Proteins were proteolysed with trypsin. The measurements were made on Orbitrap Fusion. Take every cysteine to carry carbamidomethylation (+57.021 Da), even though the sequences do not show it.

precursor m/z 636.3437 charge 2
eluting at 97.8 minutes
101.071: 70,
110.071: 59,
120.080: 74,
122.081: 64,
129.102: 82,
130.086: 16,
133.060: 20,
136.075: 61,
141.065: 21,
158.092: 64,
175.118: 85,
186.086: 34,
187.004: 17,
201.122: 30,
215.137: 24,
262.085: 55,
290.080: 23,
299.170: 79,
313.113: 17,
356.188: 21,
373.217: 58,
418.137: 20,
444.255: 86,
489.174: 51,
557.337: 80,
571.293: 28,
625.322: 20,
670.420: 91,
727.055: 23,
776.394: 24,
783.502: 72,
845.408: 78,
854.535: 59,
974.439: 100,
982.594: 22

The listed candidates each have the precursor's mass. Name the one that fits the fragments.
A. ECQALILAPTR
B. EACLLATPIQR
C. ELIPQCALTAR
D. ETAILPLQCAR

Final answer: A, ECQALILAPTR. Series b and y, matched ions: 11 for A, 1 for B, 1 for C and 1 for D.

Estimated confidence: firm
Ion assignments: 101.07 = Imm-Q, 158.09 = y1-NH3, 175.12 = y1, 262.09 = a2, 290.08 = b2, 356.19 = y3-NH3, 373.22 = y3, 418.14 = b3, 444.26 = y4, 489.17 = b4, 557.34 = y5, 670.42 = y6, 783.50 = y7, 854.54 = y8, 982.59 = y9